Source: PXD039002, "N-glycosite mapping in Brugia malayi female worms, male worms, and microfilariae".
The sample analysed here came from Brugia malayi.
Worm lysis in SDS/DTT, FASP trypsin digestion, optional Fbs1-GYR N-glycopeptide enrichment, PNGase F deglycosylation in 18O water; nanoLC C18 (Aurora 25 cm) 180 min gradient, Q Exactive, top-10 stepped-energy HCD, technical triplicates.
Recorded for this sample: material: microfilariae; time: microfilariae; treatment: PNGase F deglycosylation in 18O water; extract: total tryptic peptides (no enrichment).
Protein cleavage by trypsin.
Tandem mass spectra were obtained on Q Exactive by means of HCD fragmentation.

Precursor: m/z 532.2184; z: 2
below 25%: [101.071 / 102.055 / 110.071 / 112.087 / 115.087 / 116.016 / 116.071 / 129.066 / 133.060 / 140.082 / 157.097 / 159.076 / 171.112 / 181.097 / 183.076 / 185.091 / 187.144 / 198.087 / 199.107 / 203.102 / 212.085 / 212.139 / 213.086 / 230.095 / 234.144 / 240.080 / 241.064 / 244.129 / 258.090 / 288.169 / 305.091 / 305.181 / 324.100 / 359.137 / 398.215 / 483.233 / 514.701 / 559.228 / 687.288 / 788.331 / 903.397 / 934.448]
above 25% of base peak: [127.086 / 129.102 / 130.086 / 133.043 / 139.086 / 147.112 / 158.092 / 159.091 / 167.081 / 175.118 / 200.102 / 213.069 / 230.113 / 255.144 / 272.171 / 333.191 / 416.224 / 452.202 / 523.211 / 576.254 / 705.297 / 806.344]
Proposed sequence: C(cam)PTEC(cam)GSPR
Est. probability: 0.99
Calculated monoisotopic mass: 1062.4223 Da
Precursor error: -0.0 ppm
Backbone bonds with an ion: 7 of 8
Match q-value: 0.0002
Assigned peaks: y5 = 576.254; y7 = 806.344; precursor-H2O²⁺ = 523.211; y2-NH3 = 255.144; a1 = 133.043; y6 = 705.297; y4 = 416.224; y1 = 175.118; y2 = 272.171; y8²⁺ = 452.202; internal SP-H2O = 167.081; y1-NH3 = 158.092; y4-NH3²⁺ = 200.102; y8 = 903.397; internal PT-CO = 171.112; internal PT = 199.107; b2 = 258.090; b3 = 359.137; y7-H2O = 788.331; internal SP = 185.091; internal SP-CO = 157.097; y6-H2O = 687.288; internal PT-H2O = 181.097; a2 = 230.095; imm R-NH3 = 112.087; imm E = 102.055; b2-H2O = 240.080; internal C(cam)GS = 305.091; y4-H2O = 398.215; y5-NH3 = 559.228